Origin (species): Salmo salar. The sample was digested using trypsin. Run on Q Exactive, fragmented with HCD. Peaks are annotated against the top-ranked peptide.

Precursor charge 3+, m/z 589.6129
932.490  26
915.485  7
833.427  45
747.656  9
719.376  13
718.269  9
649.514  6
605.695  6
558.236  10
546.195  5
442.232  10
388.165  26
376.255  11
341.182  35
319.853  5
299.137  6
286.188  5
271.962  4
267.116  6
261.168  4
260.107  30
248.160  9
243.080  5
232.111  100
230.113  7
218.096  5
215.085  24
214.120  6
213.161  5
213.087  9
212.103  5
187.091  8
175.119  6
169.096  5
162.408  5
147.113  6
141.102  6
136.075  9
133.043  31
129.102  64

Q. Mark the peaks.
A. 147.113: y1 +K, 248.160: y2 +T, 376.255: y3 +K, 719.376: y6 +MPD, 833.427: y7 +N, 932.490: y8 +V, 260.107: b2 +C(cam)V, 388.165: b3 +Q, 129.102: y1-H2O, 558.236: b5-H2O, 718.269: b6-H2O, 133.043: a1, 232.111: a2, 212.103: internal-QT-H2O, 213.087: internal-PD, 214.120: internal-VN, 230.113: internal-QT, 341.182: internal-PDK, 442.232: internal-PDKT

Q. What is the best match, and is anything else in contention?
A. C(cam)VQTSC(cam)VVNMPDKTK (prob. 0.99)

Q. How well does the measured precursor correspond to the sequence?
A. The computed m/z is 589.6126; the error is therefore +0.4 ppm.